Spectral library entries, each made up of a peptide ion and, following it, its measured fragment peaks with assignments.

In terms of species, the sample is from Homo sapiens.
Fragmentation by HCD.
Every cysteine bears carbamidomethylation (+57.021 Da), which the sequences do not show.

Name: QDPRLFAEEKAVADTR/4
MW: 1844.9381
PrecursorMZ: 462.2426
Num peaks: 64
129.10 35
143.12 6 internal AV-CO
155.08 4
155.12 3
171.11 3 internal AV
173.09 6 internal AE-CO
175.12 5 y1
181.06 9
198.09 5
199.07 6
201.09 3 internal AE
216.10 3 a2
226.08 21 b2-H2O
227.07 9 b2-NH3
240.13 12
244.09 4 b2
254.16 7 internal PR
259.14 5 y2-NH3
276.17 100 y2
367.25 5 internal PRL
380.72 7 y7^2
391.19 9 y3
417.22 2
417.55 3
423.22 2
436.24 4 y8-H2O^2
440.21 3
445.25 3 y8^2
446.91 4
456.24 2
457.74 2 prec-H2O^4
457.99 5 prec-NH3^4
470.24 5 b8-H2O^2
480.22 25 b4-NH3
486.26 2
500.76 5 y9-H2O^2
512.78 11
514.32 6 internal PRLF
521.79 15
529.27 3
534.96 18 y14^3
545.28 15 y10^2
561.30 28 y5
565.31 5
571.32 2
585.35 6 internal PRLFA
593.30 23 b5-NH3
599.79 3
625.81 4
632.34 41 y6
634.82 4 b11-NH3^2
664.35 7
686.40 2
714.39 14 internal PRLFAE
740.38 10 b6-NH3
760.43 7 y7
811.41 5 b7-NH3
815.44 4
843.44 16
860.47 5
889.47 3 y8
940.45 4 b8-NH3
971.53 2
1069.50 4 b9-NH3
Estimated probability: 0.99

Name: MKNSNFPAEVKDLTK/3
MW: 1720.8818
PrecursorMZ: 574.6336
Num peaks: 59
110.07 8
120.07 2
120.08 34 imm(F)
129.09 6
129.10 100 y1-H2O
130.09 7 y1-NH3
136.08 13
147.11 25 y1
169.13 3
173.13 3
175.12 3
185.05 3
202.08 16
226.12 4
248.16 7 y2
260.14 9 b2
284.01 5
302.69 4 y5^2
306.99 6
313.02 4
313.82 3
316.13 8 internal NSN
325.00 4
352.22 8 y6^2
358.25 4
361.24 4 y3
371.00 23
371.04 4
389.01 17
406.56 9
437.44 4
451.04 5
451.71 5
469.05 40
476.27 7 y4
487.06 33
500.78 32 y9^2
503.04 4
531.29 4
554.65 7
554.98 18
566.31 5
603.31 6
604.37 7 y5
633.33 5
663.31 6
675.36 5
675.86 6
703.44 7 y6
722.33 6 b6
723.87 5
731.88 19 y13^2
732.39 19
795.93 7 y14^2
832.48 16 y7
903.51 14 y8
1000.57 38 y9
1147.63 8 y10
1291.27 5
Estimated probability: 0.99

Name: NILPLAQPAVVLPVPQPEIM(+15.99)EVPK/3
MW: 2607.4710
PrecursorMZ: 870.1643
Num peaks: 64
183.15 5 internal LP-CO
197.13 11 internal PV
198.12 12 internal QP-CO
200.14 64 a2
211.14 11 internal LP
226.12 66 internal QP
228.13 75 b2
244.17 22 y2
268.17 11 internal PAV
282.18 12 internal PLA
310.21 4 internal VLP
341.22 47 b3
367.23 14 internal PAVV
410.24 37 internal PLAQ
424.26 4
459.77 8
479.75 11 y8^2
480.32 14 internal PAVVL
495.29 6
509.31 12
523.32 8
558.84 5
565.30 5 internal PQPEI
578.33 8 internal PLAQPA
583.79 5 y10-NH3^2
592.30 50 y10^2
608.38 7
616.27 8 internal PEIM(+15.99)E
619.31 5 y5
622.39 10 b6
637.37 5
651.33 5
676.44 6
677.40 25
691.42 4
715.33 23 internal PEIM(+15.99)EV
733.42 8 b7-NH3
746.91 5 y13^2
750.45 25 b7
776.47 39
790.48 12
841.37 9
876.44 7
889.55 46
894.49 20 y8-CH4SO
912.44 4
918.54 9 b9
940.44 28
958.49 100 y8
986.60 6
1002.64 9
1017.61 20 b10
1072.56 5
1085.67 9
1099.66 5 b11-NH3
1116.68 22 b11
1119.60 28 y10-CH4SO
1136.57 13
1183.60 90 y10
1229.77 12 b12
1282.67 5 y11
1315.73 24 y12-CH4SO
1379.73 78 y12
1492.81 10 y13
Estimated probability: 0.99

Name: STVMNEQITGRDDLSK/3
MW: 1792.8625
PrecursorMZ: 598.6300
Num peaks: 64
116.07 28
129.10 8 y1-H2O
130.09 5 y1-NH3
143.08 19
147.11 16 y1
155.12 5
161.09 25 a2
171.08 13 b2-H2O
173.13 15 internal TV-CO
189.09 27 b2
201.12 4 internal TV
203.12 16
215.14 6 internal IT
234.14 23 y2
244.09 6 internal NE
246.09 6 internal MN
270.14 38 b3-H2O
271.08 8
284.01 7
288.15 7 b3
305.99 5
313.02 7
315.04 8
347.23 14 y3
355.12 4
406.63 7
414.70 6
415.20 4
432.75 5
440.73 4
453.99 5
454.97 37
471.99 5
479.98 18
490.96 6
496.99 5
510.28 6
566.80 7 y10^2
623.30 4
631.32 5 y11^2
631.83 13
649.32 4
679.83 7 y12-NH3^2
688.34 67 y12^2
713.48 4
725.37 7
745.35 5 y13-NH3^2
753.86 100 y13^2
760.35 6
790.41 6 y7
803.40 44 y14^2
803.90 50 y14^2 M+1
842.50 5
854.42 15
891.45 27 y8
952.46 7
1004.54 16 y9
1029.47 5
1045.49 5
1136.44 4
1160.51 6
1259.60 4
1260.57 5
1752.60 6
Estimated probability: 0.99